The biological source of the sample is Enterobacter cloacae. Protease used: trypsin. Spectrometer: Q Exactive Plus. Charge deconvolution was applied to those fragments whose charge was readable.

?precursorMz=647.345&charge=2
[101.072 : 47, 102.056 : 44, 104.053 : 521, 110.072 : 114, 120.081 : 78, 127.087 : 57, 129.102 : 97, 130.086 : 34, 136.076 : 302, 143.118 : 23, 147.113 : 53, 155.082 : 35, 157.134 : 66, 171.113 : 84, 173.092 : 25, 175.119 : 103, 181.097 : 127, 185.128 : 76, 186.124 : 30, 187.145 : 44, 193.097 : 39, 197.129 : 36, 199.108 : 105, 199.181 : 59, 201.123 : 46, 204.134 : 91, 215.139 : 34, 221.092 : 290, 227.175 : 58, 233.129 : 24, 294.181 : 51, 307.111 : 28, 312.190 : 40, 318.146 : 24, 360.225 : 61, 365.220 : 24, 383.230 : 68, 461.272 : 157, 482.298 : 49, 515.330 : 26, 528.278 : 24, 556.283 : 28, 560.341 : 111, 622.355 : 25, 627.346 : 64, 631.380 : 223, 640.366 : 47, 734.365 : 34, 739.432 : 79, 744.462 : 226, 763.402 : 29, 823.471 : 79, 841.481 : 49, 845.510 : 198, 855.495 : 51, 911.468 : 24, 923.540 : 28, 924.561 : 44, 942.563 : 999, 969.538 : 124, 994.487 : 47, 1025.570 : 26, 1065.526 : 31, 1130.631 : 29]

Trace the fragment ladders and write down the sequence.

The precursor at m/z 647.345, charge 2+, has a neutral mass of 1292.675 Da.

y ladder, starting at 19.018 for water plus a proton, read from the C-terminus:
y1 147.113: +128.095 = K
y2 204.134: +57.021 = G
y? 360.225: +156.091 = possibly R, or G + V (order not shown)
y? 461.272: +101.047 = T
y? 560.341: +99.069 = V
y? 631.380: +71.039 = A
y? 744.462: +113.082 = L/I
y? 845.510: +101.048 = T
y? 942.563: +97.053 = P
y? 1130.631: +188.068 = possibly G + M, or S + T (order not shown)
From the last y ion to the intact peptide (MH+): 163.05 = Y

The steps fix Y[gap 188.068]PTLAVT[gap 156.091]GK, where a mass stands for residues that they leave open. L is written for L/I.

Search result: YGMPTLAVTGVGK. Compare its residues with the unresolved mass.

188.068: GM, 188.062 by calculation
156.091: GV, 156.090 by calculation
Total: 1292.680 Da calculated, 1292.675 Da from the precursor.

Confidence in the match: confident, 99%
Explained peaks:
104.053: imm M
129.102: y1-H2O
130.086: y1-NH3
136.076: imm Y
143.118: internal AV-CO
147.113: y1
157.134: internal LA-CO
171.113: internal AV
181.097: internal PT-H2O
185.128: internal LA
186.124: y2-H2O
187.145: internal TL-CO
193.097: a2
197.129: internal TL-H2O
199.108: internal PT
201.123: internal VT
204.134: y2
215.139: internal TL
221.092: b2
294.181: internal PTL-H2O
312.190: internal PTL
360.225: y4
383.230: internal PTLA
461.272: y5
482.298: internal PTLAV
560.341: y6
631.380: y7
744.462: y8
845.510: y9
924.561: y10-H2O
942.563: y10
1130.631: y12